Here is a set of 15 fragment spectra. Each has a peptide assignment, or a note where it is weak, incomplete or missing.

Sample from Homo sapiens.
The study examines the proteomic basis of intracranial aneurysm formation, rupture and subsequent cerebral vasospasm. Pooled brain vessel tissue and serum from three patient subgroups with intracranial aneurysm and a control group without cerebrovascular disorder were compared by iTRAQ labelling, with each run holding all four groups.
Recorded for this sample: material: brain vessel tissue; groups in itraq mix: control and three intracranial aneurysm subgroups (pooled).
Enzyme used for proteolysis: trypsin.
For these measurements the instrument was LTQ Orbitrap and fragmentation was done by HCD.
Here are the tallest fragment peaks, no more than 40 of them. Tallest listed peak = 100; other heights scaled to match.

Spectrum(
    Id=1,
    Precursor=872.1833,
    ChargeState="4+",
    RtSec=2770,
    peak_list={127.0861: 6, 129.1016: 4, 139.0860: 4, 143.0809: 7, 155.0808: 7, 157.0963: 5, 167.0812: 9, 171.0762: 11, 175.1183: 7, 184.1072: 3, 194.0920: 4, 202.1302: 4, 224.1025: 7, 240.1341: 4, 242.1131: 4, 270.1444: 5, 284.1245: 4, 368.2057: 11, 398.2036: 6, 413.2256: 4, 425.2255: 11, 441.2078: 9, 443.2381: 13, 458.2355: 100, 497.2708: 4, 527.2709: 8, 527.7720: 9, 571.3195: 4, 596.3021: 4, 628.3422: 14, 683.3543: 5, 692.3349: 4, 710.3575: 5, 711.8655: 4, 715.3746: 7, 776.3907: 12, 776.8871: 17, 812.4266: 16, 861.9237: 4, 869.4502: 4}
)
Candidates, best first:
- [+144.1021]-GPSGPP[+15.9949]GPDGNK[+144.1021]GEP[+15.9949]GVVGAVGTAGPSGPSGLPGER (very weak)
Measured neutral mass: 3484.704 Da
Marked peaks:
- y4, 458.2355
- b14^2 isotope, 776.8871
- y8, 812.4266
- y6, 628.3422
- b4, 443.2381
- b14^2, 776.3907
- b4-H2O, 425.2255
- internal-P[+15.9949]G, 171.0762
- b3-H2O, 368.2057
- y4-NH3, 441.2078
- y11^2 isotope, 527.7720
- y11^2, 527.2709
- y7, 715.3746
- internal-PSG-H2O, 224.1025
- internal-P[+15.9949]G-CO, 143.0809
- y1, 175.1183
- internal-GP, 155.0808
- internal-GP-CO, 127.0861
- y8-NH3^2, 398.2036
- b12^2, 683.3543
- b7, 710.3575
- internal-P[+15.9949]GV, 270.1444
- internal-GV, 157.0963
- y9, 869.4502
- b13^2, 711.8655
- y5, 571.3195
- b1, 202.1302
- internal-PSG, 242.1131
- internal-PGE, 284.1245
- internal-P[+15.9949]GVVGA, 497.2708
- internal-GV-CO, 129.1016

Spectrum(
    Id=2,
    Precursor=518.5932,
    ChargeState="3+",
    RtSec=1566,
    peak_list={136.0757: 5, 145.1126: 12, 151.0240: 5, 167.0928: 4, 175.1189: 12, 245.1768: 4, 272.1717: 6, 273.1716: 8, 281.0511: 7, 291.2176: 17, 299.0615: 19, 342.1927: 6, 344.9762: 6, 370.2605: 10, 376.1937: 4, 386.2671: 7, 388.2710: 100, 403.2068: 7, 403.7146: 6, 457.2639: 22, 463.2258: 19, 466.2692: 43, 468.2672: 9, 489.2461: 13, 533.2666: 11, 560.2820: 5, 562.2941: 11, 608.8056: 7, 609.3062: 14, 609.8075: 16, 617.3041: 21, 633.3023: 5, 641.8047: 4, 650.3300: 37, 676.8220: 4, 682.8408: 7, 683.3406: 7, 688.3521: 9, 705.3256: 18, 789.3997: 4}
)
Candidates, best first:
- [+144.1021]-GASQ[+0.9840]AGMTGYGRPR (very strong)
Formula: C61[13C]3H104N21[15N]O21S; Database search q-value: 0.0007; Measured neutral mass: 1552.758 Da
Marked peaks:
- b6, 617.3041
- b4, 489.2461
- y1, 175.1189
- y10^2, 533.2666
- y6-NH3, 688.3521
- y4-NH3, 468.2672
- b2, 273.1716
- b3-H2O, 342.1927
- y2, 272.1717
- y7^2, 403.7146
- imm. Y, 136.0757
- b5, 560.2820
- b12^2, 641.8047
- y7-NH3, 789.3997
- a2, 245.1768
- y13^2, 676.8220

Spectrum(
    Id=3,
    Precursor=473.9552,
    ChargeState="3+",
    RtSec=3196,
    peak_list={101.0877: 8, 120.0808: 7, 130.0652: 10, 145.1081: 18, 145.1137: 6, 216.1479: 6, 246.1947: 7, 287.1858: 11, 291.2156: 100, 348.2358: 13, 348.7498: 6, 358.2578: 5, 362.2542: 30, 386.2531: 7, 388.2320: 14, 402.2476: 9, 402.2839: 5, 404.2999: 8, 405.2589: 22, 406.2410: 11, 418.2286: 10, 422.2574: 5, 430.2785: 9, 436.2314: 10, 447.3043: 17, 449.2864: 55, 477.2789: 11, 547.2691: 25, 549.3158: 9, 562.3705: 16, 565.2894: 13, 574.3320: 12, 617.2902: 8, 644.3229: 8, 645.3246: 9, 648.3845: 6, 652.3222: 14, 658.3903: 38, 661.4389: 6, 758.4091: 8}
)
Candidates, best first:
- [+144.1021]-AAMEPIVISAK[+144.1021] at M+2 (strong)
Formula: C58[13C]6H112N14[15N]2O17S; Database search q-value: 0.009; Measured neutral mass: 1418.844 Da (M+2 peak)
Marked peaks:
- y1, 291.2156
- y3, 449.2864
- y2, 362.2542
- b4, 547.2691
- y4, 562.3705
- b2, 287.1858
- b3, 418.2286
- b5 isotope, 645.3246
- b5, 644.3229
- y5, 661.4389
- b1, 216.1479

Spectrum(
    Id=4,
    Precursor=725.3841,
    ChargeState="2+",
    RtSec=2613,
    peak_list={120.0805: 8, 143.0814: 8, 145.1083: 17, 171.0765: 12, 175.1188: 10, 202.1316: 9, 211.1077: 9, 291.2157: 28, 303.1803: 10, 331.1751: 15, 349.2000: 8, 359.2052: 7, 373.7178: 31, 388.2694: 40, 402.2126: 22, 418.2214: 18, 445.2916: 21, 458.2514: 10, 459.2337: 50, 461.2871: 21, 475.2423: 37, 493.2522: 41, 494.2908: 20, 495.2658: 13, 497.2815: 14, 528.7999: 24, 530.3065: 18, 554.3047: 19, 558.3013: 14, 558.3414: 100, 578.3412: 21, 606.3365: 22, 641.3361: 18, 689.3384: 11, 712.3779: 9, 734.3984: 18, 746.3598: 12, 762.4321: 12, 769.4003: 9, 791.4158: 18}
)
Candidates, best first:
- [+144.1021]-GQAGVMGFP[+15.9949]GPK[+144.1021] (weak)
Measured neutral mass: 1448.754 Da
Marked peaks:
- y4, 558.3414
- y2, 388.2694
- y1, 291.2157
- y3, 445.2916
- whole tag, 145.1083
- y6, 762.4321
- b4, 458.2514
- b1, 202.1316
- imm. F, 120.0805

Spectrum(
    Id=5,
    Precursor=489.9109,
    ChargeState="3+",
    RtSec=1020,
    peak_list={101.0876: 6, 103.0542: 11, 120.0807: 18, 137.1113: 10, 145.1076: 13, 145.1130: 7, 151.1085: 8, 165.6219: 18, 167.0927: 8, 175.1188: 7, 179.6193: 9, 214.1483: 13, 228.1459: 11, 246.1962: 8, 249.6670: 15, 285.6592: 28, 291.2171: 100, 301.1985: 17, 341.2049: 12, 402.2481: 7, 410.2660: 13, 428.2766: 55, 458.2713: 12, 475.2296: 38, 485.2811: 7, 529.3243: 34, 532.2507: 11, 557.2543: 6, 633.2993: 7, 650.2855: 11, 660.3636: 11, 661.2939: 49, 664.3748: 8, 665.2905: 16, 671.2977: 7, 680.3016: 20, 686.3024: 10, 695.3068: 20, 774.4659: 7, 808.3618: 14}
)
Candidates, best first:
- [+144.1021]-SQN[+0.9840]GEFMTHK[+144.1021] (strong)
Formula: C57[13C]6H98N16[15N]2O20S; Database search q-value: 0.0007; Measured neutral mass: 1466.711 Da
Marked peaks:
- y1, 291.2171
- y2, 428.2766
- b5, 661.2939
- b3, 475.2296
- y3, 529.3243
- imm. F, 120.0807
- b6, 808.3618
- y2-H2O, 410.2660
- y4, 660.3636
- b4, 532.2507
- a5, 633.2993

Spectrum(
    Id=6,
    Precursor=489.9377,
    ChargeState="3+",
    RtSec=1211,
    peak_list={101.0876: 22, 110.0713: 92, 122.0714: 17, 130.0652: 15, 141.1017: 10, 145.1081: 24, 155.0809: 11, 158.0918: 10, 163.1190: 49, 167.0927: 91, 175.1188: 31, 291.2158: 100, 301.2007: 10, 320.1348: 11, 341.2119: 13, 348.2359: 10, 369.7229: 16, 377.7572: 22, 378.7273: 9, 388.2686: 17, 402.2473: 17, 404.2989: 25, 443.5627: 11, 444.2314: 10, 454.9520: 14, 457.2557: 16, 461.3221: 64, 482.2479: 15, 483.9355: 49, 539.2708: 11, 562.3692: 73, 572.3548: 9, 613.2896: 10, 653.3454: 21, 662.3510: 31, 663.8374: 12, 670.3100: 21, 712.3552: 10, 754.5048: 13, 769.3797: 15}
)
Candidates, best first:
- [+144.1021]-HAEMVH[+57.0215]TGLK[+144.1021] (moderate)
- [+144.1021]-H[+57.0215]AEMVHTGLK[+144.1021] (very weak)
Positional isomers that this scan does not fully resolve.
Measured neutral mass: 1466.791 Da
Marked peaks for the leading candidate:
- y1, 291.2158
- imm. H, 110.0713
- y4, 562.3692
- y3, 461.3221
- prec-H2O^3, 483.9355
- y2, 404.2989
- whole tag, 145.1081
- y5-H2O^2, 369.7229
- b3, 482.2479
- b5, 712.3552
- b4, 613.2896
- y5^2, 378.7273

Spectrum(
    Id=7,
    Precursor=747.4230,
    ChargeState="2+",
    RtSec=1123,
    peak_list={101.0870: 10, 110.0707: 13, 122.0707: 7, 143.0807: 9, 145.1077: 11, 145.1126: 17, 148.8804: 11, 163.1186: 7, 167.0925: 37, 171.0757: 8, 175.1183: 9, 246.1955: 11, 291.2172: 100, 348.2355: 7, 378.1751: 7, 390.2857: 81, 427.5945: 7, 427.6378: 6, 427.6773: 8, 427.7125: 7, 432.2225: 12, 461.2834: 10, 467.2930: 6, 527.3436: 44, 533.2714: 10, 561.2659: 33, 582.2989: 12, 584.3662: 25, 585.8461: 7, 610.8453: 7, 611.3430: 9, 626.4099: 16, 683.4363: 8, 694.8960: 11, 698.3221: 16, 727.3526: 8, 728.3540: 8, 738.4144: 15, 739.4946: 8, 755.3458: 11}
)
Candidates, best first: no peptide assigned
Measured neutral mass: 1492.831 Da

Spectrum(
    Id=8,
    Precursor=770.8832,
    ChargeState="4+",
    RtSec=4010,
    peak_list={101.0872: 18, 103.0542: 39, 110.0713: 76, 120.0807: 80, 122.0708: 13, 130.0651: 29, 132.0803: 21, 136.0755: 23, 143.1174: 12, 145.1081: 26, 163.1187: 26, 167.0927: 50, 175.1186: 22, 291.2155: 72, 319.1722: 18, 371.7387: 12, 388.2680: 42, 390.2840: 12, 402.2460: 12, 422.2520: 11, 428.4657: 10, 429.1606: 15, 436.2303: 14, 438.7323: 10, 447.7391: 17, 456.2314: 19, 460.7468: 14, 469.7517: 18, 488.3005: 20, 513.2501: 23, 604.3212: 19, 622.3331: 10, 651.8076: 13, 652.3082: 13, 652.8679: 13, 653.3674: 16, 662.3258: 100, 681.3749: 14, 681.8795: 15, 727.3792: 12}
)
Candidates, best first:
- [+144.1021]-FLTHTHGLLGTLNNDPTDDFTLH[+57.0215]SGR (very weak)
Measured neutral mass: 3079.504 Da
Marked peaks:
- imm. F, 120.0807
- imm. H, 110.0713
- whole tag, 145.1081
- y4, 513.2501
- y1, 175.1186
- b3-H2O, 488.3005
- y3, 319.1722
- b7^2, 469.7517
- b11-H2O^2 isotope, 653.3674
- internal-DPTD, 429.1606
- b7-H2O^2, 460.7468
- b11-H2O^2, 652.8679
- y11^2 isotope, 652.3082
- y11^2, 651.8076
- y6, 727.3792

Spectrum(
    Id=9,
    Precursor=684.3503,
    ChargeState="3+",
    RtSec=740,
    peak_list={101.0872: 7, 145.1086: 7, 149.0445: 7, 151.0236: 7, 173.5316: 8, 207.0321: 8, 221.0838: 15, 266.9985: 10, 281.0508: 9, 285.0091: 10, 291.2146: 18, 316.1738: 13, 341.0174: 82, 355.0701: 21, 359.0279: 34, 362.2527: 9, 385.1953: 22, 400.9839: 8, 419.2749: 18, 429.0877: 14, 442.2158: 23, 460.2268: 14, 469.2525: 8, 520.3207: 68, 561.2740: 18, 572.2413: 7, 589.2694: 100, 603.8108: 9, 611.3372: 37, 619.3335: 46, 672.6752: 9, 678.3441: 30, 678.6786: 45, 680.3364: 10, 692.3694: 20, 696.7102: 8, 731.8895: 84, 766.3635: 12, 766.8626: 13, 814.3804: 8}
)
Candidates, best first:
- [+144.1021]-GNSGEP[+15.9949]GAP[+15.9949]GSK[+144.1021]GDTGAK[+144.1021] (weak)
Measured neutral mass: 2050.029 Da
Marked peaks:
- b5, 589.2694
- y13^2, 731.8895
- y4, 520.3207
- prec-NH3^3, 678.6786
- y10^2, 611.3372
- prec-H2O^3, 678.3441
- b4-H2O, 442.2158
- b3-H2O, 385.1953
- y6, 692.3694
- y1, 291.2146
- a5, 561.2740
- y3, 419.2749
- b4, 460.2268
- b14^2 isotope, 766.8626
- b2, 316.1738
- b14^2, 766.3635
- b12^2, 680.3364
- y2, 362.2527
- whole tag, 145.1086
- b5-NH3, 572.2413

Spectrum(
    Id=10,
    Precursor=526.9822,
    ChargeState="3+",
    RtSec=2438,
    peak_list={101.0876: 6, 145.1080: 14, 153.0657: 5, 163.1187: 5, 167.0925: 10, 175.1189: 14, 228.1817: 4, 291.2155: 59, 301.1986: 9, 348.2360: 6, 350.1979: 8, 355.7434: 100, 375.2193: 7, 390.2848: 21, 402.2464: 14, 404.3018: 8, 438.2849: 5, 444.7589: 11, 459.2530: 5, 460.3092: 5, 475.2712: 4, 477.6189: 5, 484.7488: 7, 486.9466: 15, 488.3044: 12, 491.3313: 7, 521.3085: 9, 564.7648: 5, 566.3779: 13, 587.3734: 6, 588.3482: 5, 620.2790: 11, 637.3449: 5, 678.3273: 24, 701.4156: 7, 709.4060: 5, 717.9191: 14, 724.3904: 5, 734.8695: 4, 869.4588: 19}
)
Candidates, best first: not identified
Measured neutral mass: 1577.925 Da

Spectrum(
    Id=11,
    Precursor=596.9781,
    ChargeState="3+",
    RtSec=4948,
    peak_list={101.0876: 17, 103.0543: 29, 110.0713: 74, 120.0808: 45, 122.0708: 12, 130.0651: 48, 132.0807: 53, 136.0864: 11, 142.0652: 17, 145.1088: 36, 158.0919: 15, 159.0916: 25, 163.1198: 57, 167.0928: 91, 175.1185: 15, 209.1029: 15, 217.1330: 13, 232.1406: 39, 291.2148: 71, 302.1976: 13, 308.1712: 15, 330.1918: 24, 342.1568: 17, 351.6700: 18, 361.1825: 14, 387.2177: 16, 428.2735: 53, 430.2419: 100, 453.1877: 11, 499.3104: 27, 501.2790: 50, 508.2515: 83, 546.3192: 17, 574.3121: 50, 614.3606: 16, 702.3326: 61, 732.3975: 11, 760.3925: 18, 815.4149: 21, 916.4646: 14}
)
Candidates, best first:
- [+144.1021]-GQPFWLTLH[+57.0215]FEGR (moderate)
Measured neutral mass: 1787.912 Da
Marked peaks:
- y4, 508.2515
- imm. H, 110.0713
- y5, 702.3326
- b4, 574.3121
- imm. F, 120.0808
- y2, 232.1406
- whole tag, 145.1088
- imm. W, 159.0916
- b2, 330.1918
- y6, 815.4149
- y5^2, 351.6700
- b5, 760.3925
- a4, 546.3192
- y1, 175.1185
- y1-NH3, 158.0919
- y3, 361.1825
- y7, 916.4646
- a2, 302.1976
- a5, 732.3975

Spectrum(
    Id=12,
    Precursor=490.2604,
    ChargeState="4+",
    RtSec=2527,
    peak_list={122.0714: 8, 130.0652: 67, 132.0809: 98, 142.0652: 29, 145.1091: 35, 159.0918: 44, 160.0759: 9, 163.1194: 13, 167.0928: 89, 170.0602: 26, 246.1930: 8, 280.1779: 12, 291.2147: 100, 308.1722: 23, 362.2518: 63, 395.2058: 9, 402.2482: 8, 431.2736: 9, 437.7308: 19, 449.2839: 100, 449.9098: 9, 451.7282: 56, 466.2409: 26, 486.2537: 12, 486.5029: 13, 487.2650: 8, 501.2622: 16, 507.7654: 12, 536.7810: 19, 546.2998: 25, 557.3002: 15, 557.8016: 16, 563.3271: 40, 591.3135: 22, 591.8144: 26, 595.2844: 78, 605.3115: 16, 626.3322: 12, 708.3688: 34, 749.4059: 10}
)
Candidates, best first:
- [+144.1021]-YSAELH[+57.0215]VAHWNSAK[+144.1021] (moderate)
- [+144.1021]-YSAELHVAH[+57.0215]WNSAK[+144.1021] (very weak)
Positional isomers that this scan does not fully resolve.
Measured neutral mass: 1957.012 Da
Marked peaks for the leading candidate:
- y1, 291.2147
- y3, 449.2839
- b4, 595.2844
- y2, 362.2518
- b6^2, 451.7282
- imm. W, 159.0918
- y4, 563.3271
- whole tag, 145.1091
- b5, 708.3688
- b3, 466.2409
- y4-NH3, 546.2998
- b1, 308.1722
- b8^2, 536.7810
- b9^2, 605.3115
- b7^2, 501.2622
- a1, 280.1779
- y5, 749.4059
- y3-H2O, 431.2736
- b2, 395.2058

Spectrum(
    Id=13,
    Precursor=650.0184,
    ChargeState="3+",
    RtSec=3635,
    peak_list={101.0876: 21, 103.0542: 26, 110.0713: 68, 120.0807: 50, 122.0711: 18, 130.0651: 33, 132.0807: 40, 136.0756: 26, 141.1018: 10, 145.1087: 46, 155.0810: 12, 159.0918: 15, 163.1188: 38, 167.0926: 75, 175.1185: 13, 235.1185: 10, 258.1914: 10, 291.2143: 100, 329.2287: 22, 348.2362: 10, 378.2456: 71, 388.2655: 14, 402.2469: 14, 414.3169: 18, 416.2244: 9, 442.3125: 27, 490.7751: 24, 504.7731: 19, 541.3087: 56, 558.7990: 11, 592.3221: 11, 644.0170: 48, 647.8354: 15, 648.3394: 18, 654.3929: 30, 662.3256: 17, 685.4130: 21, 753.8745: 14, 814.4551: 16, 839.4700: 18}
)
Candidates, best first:
- [+144.1021]-LALWGEH[+57.0215]TGQLYSK[+144.1021] (moderate)
Measured neutral mass: 1947.033 Da
Marked peaks:
- y1, 291.2143
- y2, 378.2456
- imm. H, 110.0713
- y3, 541.3087
- prec-H2O^3, 644.0170
- whole tag, 145.1087
- y4, 654.3929
- b3, 442.3125
- imm. Y, 136.0756
- b2, 329.2287
- b5, 685.4130
- b7^2, 504.7731
- y6, 839.4700
- b10^2 isotope, 648.3394
- a3, 414.3169
- b6, 814.4551
- b10^2, 647.8354
- imm. W, 159.0918
- y11^2, 753.8745
- y8-H2O^2, 558.7990
- b1, 258.1914

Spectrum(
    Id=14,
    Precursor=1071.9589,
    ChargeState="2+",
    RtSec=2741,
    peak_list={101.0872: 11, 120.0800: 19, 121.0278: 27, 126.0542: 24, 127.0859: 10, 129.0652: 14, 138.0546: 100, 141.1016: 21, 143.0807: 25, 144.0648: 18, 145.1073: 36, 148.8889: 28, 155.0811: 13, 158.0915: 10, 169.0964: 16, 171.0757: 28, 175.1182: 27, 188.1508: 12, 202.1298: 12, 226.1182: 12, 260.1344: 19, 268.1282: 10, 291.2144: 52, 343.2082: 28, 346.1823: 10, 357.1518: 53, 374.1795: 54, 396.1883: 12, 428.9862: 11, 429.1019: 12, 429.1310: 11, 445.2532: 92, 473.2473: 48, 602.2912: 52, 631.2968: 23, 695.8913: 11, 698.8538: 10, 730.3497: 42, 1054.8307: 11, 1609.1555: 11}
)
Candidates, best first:
- [+144.1021]-N[+0.9840]NVEQVC[+57.0215]C[+57.0215]SFEC[+57.0215]QPAR (strong)
- [+144.1021]-NN[+0.9840]VEQVC[+57.0215]C[+57.0215]SFEC[+57.0215]QPAR (very weak)
Positional isomers that this scan does not fully resolve.
Formula: C83[13C]3H135N26[15N]O31S3; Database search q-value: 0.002; Measured neutral mass: 2141.903 Da
Marked peaks for the leading candidate:
- a3, 445.2532
- b2, 374.1795
- b2-NH3, 357.1518
- b4, 602.2912
- b3, 473.2473
- b5, 730.3497
- whole tag, 145.1073
- y3, 343.2082
- y1, 175.1182
- y5, 631.2968
- internal-PA-CO, 141.1016
- imm. F, 120.0800
- b1, 260.1344
- internal-PA, 169.0964
- internal-QP, 226.1182
- a2, 346.1823
- y1-NH3, 158.0915

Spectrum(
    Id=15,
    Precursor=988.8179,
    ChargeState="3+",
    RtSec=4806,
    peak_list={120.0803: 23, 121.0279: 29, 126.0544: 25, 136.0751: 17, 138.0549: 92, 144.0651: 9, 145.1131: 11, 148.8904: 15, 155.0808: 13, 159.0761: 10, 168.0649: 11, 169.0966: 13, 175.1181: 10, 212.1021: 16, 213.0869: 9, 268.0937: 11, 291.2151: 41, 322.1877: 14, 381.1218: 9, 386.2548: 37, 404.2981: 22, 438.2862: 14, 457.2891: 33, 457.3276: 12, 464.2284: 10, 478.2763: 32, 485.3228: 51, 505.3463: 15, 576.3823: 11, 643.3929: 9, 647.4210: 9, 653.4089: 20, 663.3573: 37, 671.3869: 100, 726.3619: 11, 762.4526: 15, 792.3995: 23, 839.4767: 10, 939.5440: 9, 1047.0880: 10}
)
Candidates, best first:
- [+144.1021]-LQVE[+57.0215]PAVDTSGVQC[+57.0215]YGPGIEGQGVFR (weak)
Measured neutral mass: 2963.432 Da
Marked peaks:
- b4, 671.3869
- b3, 485.3228
- b2, 386.2548
- y6, 663.3573
- y4, 478.2763
- y7, 792.3995
- imm. F, 120.0803
- imm. Y, 136.0751
- internal-GPG, 212.1021
- y2, 322.1877
- internal-PA, 169.0966
- internal-GP, 155.0808
- a3, 457.3276
- y1, 175.1181
- b6, 839.4767
- internal-C[+57.0215]YG, 381.1218
- a4, 643.3929